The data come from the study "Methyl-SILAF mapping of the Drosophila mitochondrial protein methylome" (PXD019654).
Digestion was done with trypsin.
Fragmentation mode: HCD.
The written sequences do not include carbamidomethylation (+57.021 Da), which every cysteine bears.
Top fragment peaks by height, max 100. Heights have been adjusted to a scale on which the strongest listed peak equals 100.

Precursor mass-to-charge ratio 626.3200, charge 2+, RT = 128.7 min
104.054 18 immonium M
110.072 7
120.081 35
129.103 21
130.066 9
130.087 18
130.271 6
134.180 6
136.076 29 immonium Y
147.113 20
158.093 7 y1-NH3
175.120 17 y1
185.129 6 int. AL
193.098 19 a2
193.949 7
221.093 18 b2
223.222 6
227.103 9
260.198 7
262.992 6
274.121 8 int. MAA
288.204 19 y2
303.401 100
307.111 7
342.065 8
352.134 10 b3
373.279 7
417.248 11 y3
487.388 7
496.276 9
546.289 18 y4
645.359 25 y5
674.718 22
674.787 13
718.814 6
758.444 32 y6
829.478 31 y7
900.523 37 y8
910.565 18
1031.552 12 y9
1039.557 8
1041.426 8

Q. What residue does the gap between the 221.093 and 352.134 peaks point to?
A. The step is 131.041; methionine (M) has residue mass 131.040 and matches it.

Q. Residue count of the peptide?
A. Its length is 11 residues.

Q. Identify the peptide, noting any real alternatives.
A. GYMAALVEELR (prob. 90%)

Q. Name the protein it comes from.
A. Short-chain dehydrogenase/reductase 3 (Ldsdh1, Q8SWZ9), residues 216 to 226.

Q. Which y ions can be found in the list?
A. y1, y2, y3, y4, y5, y6, y7, y8 and y9.